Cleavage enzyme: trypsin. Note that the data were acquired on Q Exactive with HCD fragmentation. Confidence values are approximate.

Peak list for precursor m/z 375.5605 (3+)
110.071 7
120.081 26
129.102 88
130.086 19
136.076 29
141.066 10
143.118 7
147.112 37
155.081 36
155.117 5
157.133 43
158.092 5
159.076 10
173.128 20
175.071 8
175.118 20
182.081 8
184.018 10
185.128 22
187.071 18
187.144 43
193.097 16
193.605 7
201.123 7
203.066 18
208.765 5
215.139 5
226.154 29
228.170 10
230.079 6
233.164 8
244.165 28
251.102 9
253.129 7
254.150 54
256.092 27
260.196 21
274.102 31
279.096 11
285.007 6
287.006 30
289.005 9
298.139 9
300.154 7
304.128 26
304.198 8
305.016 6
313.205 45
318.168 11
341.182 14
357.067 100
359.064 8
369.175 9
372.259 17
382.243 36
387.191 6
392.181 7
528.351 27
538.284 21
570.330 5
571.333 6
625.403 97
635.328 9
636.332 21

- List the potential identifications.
  1) LADSLPGVKPK (near certain)

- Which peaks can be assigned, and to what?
  129.102 [y1-18] | 130.086 [y1-17] | 147.112 [y1] | 157.133 [a2] | 185.128 [b2] | 226.154 [y2-18] | 244.165 [y2] | 254.150 [internal PGV] | 256.092 [internal ADS-18] | 274.102 [internal ADS] | 300.154 [b3] | 313.205 [y6^2] | 369.175 [b4-18] | 372.259 [y3] | 382.243 [internal PGVK] | 387.191 [b4] | 528.351 [y5] | 625.403 [y6] | 636.332 [b7-18]

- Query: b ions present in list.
  b2, b3 and b4.

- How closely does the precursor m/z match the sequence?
  The theoretical value, m/z 375.5606, yields a relative error of -0.4 ppm.